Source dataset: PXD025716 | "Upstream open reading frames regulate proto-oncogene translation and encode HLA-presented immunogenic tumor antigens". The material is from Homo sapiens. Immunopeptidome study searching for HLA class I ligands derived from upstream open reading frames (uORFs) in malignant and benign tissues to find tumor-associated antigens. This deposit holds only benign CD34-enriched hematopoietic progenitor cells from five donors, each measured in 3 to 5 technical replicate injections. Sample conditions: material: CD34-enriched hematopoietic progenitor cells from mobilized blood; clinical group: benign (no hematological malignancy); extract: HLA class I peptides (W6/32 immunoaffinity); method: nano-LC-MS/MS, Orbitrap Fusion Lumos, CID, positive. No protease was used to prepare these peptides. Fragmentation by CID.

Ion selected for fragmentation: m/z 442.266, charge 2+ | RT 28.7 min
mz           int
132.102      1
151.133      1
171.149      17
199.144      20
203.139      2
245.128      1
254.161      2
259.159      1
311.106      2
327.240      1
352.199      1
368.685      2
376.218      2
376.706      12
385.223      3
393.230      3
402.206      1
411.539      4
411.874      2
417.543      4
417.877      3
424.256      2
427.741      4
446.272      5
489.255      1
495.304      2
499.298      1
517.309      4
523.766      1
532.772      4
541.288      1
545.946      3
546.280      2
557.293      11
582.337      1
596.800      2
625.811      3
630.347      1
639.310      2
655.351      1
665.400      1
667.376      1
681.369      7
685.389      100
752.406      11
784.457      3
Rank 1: VVKPPGSSL 95%
Monoisotopic mass: 882.5175 Da; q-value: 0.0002; From protein: Ubiquitin carboxyl-terminal hydrolase BAP1 (BAP1, Q92560); Protein positions: 335-343; Residues the ladder does not order: P4-S7
Labelled peaks:
mz,ion
132.102,y1
171.149,a2
199.144,b2
327.240,b3
557.293,y6
665.400,b7
667.376,y7-H2O
685.389,y7
784.457,y8